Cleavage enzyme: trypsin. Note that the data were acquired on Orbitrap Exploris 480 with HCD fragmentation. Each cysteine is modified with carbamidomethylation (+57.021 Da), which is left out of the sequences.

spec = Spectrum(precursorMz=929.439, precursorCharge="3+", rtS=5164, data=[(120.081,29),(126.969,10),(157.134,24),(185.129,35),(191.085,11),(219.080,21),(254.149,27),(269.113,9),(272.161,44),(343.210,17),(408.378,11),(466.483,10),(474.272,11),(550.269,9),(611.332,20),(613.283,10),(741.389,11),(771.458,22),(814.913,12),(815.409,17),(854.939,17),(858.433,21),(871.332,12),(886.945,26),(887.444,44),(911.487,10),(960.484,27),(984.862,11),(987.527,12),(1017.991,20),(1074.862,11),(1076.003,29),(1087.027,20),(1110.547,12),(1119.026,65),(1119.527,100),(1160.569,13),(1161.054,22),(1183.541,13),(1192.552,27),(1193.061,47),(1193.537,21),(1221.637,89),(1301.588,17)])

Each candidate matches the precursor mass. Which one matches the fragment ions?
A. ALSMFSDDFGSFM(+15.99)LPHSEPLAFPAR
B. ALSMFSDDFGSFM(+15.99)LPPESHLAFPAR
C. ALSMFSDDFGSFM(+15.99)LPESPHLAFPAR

The answer is A. b and y ions with a match: 17 for A, 15 for B and 15 for C.

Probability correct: 99%
Ion assignments:
| m/z | ion |
|---|---|
| 120.081 | F immonium |
| 157.134 | a2 |
| 185.129 | b2 |
| 191.085 | int SM-CO |
| 219.080 | int SM |
| 254.149 | b3-H2O |
| 272.161 | b3 |
| 343.210 | y3 |
| 550.269 | b5 |
| 611.332 | y11++ |
| 741.389 | y13++ |
| 771.458 | y7 |
| 814.913 | y14++ |
| 815.409 | y14++ M+1 |
| 858.433 | y15++ |
| 886.945 | y16++ |
| 887.444 | y16++ M+1 |
| 960.484 | y17++ |
| 987.527 | y9 |
| 1017.991 | y18++ |
| 1087.027 | y20-CH4SO++ |
| 1119.026 | y20++ |
| 1119.527 | y20++ M+1 |
| 1183.541 | y21-H2O++ |
| 1192.552 | y21++ |
| 1193.061 | y21++ M+1 |
| 1221.637 | y11 |
| 1301.588 | y23++ |